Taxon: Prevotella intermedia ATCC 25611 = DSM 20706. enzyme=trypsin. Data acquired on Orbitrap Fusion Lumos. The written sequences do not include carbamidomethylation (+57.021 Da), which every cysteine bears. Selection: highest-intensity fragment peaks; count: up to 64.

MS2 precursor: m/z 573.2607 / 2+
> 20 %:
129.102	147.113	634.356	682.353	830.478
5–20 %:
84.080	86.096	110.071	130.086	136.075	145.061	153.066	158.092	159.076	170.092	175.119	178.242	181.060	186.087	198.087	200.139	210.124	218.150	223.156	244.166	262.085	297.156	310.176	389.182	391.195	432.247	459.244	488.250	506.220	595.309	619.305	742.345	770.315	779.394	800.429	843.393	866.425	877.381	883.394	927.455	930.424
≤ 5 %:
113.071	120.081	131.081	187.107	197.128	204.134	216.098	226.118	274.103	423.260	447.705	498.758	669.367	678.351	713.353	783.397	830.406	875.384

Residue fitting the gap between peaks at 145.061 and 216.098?
Gap of 71.037 observed, consistent with residue mass 71.037 for alanine (A).

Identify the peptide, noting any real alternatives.
GSASTM(+15.99)GDIYK
Match confidence: almost certain, 99%

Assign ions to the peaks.
y1 +K 147.113, y2 +Y 310.176, y3 +I 423.260, y5 +GD 595.309, y6 +M(+15.99) 742.345, y7 +T 843.393, y8 +S 930.424, b2 +GS 145.061, b3 +A 216.098, y1-H2O 129.102, y1-NH3 130.086, y7-CH4SO 779.394, y8-CH4SO 866.425, b3-H2O 198.087, immonium K-NH3 84.080, immonium L/I 86.096, immonium Y 136.075

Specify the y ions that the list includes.
y1, y2, y3, y5, y6, y7 and y8.